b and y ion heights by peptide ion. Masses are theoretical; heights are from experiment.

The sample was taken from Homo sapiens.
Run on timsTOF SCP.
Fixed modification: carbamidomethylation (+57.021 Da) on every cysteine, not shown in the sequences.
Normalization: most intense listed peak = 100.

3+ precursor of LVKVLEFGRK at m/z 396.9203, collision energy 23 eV
{375.219, 53}[y_6++] {424.753, 64}[y_7++] {488.801, 75}[y_8++] {507.304, 58}[y_4+]
{538.335, 64}[y_9++] {553.407, 17}[b_5+] {636.346, 100}[y_5+] {749.430, 65}[y_6+]
{848.499, 21}[y_7+]

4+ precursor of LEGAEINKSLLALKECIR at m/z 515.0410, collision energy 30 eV
{243.134, 59}[b_2+] {371.193, 49}[b_4+] {448.234, 46}[y_3+] {500.235, 44}[b_5+]
{558.334, 38}[y_9++] {577.276, 70}[y_4+] {601.850, 79}[y_10++] {613.319, 45}[b_6+]
{705.371, 77}[y_5+] {805.462, 37}[b_15++] {818.455, 18}[y_6+] {879.501, 49}[y_15++]
{889.492, 100}[y_7+]

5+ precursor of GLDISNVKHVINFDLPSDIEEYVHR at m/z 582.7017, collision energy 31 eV
{286.140, 38}[b_3+] {312.178, 83}[y_2+] {352.180, 12}[y_5++] {411.246, 44}[y_3+]
{473.243, 26}[y_7++] {482.764, 31}[b_9++] {486.256, 27}[b_5+] {530.757, 12}[y_8++]
{574.273, 37}[y_9++] {574.310, 28}[y_4+] {622.799, 70}[y_10++] {645.862, 35}[b_12++]
{679.341, 42}[y_11++] {703.352, 63}[y_5+] {776.910, 100}[b_14++] {810.389, 48}[y_13++]
{832.395, 32}[y_6+] {945.479, 5}[y_7+] {1060.506, 26}[y_8+] {1063.589, 6}[b_10+]
{1155.598, 13}[y_19++] {1176.674, 5}[b_11+]